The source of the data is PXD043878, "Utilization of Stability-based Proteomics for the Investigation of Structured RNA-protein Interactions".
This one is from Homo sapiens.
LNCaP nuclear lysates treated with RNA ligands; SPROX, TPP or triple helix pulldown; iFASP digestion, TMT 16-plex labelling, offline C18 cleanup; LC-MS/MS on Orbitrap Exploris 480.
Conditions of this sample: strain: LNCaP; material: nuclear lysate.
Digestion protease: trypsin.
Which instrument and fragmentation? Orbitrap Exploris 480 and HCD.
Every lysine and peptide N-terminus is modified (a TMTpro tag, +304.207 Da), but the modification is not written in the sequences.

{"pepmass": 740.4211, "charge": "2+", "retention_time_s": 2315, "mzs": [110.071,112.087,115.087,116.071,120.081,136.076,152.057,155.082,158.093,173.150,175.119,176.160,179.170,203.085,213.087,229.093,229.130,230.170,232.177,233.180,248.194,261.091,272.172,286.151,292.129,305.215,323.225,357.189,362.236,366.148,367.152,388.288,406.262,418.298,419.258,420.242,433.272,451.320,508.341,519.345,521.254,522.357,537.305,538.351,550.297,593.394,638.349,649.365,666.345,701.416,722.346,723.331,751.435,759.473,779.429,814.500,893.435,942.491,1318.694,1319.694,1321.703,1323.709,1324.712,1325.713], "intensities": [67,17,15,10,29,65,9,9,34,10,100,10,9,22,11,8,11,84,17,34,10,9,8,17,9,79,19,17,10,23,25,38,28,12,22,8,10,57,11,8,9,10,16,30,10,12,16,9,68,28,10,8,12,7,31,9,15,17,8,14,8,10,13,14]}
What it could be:
#1 TMEIYSK | almost certain, 99%
Modifications: only the fixed ones
Formula: C54[13C]14H112N10[15N]4O19S
Monoisotopic mass: 1478.8300 Da
Precursor error: -1.6 ppm
Intensity explained: 33%
Backbone bonds with an ion: 6 of 6
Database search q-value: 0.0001
Taxon: Homo sapiens
Order not fixed by the main ion series: none
Peaks accounted for: 136.08: immonium Y, 305.22: intact tag, 406.26: b1, 451.32: y1, 537.31: b2, 538.35: y2, 638.35: a3, 666.35: b3, 701.42: y3, 751.44: a4, 779.43: b4, 814.50: y4, 942.49: b5